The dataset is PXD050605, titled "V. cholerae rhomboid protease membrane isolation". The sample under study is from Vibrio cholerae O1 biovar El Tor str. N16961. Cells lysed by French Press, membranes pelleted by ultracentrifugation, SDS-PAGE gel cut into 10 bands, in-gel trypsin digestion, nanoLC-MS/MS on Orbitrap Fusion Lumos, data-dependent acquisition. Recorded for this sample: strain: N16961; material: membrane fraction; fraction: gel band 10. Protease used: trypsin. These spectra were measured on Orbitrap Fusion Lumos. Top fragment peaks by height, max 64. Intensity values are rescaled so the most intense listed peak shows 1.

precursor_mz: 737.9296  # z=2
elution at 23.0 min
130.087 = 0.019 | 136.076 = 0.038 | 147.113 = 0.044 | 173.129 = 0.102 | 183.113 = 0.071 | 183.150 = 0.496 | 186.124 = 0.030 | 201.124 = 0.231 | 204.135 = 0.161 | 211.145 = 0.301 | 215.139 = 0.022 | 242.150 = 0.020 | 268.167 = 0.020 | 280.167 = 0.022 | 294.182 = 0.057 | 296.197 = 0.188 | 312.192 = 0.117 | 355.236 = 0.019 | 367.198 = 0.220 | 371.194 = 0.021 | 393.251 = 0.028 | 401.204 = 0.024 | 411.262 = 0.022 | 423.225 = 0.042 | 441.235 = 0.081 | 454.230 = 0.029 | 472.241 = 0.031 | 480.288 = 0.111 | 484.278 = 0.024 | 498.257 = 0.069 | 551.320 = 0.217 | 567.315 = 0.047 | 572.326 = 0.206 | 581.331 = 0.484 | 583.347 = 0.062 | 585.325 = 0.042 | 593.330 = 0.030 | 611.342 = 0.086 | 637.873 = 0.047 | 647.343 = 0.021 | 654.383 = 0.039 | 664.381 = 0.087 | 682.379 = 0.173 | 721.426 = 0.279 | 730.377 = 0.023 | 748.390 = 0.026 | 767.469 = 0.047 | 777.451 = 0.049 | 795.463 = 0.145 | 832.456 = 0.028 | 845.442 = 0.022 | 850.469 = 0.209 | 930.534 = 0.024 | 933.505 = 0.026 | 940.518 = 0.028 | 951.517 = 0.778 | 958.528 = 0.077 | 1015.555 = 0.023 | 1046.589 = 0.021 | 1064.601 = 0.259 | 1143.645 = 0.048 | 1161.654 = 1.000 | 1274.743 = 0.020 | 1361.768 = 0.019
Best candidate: LSIPLTEGIALYGK, probability 99%
Modifications: none | Elemental formula: C69H115N15O20 | Intensity explained: 83% | Bonds covered: 11 of 13 | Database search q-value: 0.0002 | Organism: Vibrio cholerae | Measured neutral mass: 1473.845 Da | Residues the ladder does not order: G8-I9, A10-L11
Peak identities:
147.11,y1 +K
204.14,y2 +G
367.20,y3 +Y
551.32,y5 +AL
721.43,y7 +GI
850.47,y8 +E
951.52,y9 +T
1064.60,y10 +L
1161.65,y11 +P
581.33,y11 2+
1274.74,y12 +I
637.87,y12 2+
1361.77,y13 +S
201.12,b2 +LS
411.26,b4 +IP
130.09,y1-NH3
186.12,y2-H2O
832.46,y8-H2O
933.51,y9-H2O
1046.59,y10-H2O
1143.65,y11-H2O
572.33,y11-H2O 2+
183.11,b2-H2O
296.20,b3-H2O
393.25,b4-H2O
173.13,a2
183.15,internal IP-CO
211.15,internal IP
215.14,internal LT
242.15,internal GIA
294.18,internal PLT-H2O
312.19,internal PLT
355.24,internal GIAL
371.19,internal EGIA
401.20,internal LTEG
441.24,internal PLTE
498.26,internal PLTEG
611.34,internal PLTEGI
136.08,Y immonium